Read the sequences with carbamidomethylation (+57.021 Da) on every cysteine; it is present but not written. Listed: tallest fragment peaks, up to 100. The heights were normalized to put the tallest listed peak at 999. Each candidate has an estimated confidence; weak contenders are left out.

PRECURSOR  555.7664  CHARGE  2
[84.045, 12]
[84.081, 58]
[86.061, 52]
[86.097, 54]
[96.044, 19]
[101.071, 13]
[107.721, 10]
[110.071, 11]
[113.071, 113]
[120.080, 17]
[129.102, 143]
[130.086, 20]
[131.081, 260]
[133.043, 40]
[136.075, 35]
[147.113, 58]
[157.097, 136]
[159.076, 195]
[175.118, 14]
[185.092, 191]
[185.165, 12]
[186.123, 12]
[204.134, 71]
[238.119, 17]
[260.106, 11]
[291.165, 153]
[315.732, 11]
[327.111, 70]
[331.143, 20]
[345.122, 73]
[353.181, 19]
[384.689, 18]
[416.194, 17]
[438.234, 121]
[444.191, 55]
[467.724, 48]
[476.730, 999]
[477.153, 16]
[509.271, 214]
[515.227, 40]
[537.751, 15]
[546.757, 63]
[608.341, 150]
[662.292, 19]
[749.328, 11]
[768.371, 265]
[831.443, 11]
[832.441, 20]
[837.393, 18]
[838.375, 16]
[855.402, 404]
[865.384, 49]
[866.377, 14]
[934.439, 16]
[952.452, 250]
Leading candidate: GTPSCVAFSGK
Conf.: high, 99%
Other possibilities: none
Mods: only the fixed ones
Explained intensity: 89%
Cleavages seen: 9 of 10
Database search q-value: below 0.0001
Order taken from the database: G1-T2
Annotation: 147.113 [y1], 204.134 [y2], 291.165 [y3], 438.234 [y4], 509.271 [y5], 608.341 [y6], 768.371 [y7], 384.689 [y7++], 855.402 [y8], 952.452 [y9], 476.730 [y9++], 159.076 [b2], 129.102 [y1-H2O], 130.086 [y1-NH3], 186.123 [y2-H2O], 837.393 [y8-H2O], 838.375 [y8-NH3], 934.439 [y9-H2O], 467.724 [y9-H2O++], 238.119 [b3-H2O], 131.081 [a2], 546.757 [precursor-H2O++], 157.097 [int PS-CO], 185.092 [int PS], 260.106 [int CV], 327.111 [int PSC-H2O], 331.143 [int CVA], 345.122 [int PSC], 444.191 [int PSCV], 515.227 [int PSCVA], 662.292 [int PSCVAF], 84.081 [K-NH3 immonium], 120.080 [F immonium], 133.043 [C(cam) immonium]

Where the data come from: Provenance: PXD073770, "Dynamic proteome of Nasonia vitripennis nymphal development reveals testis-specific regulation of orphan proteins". The sample is from Nasonia vitripennis. Cleavage enzyme: trypsin. Instrument for these spectra: Q Exactive HF.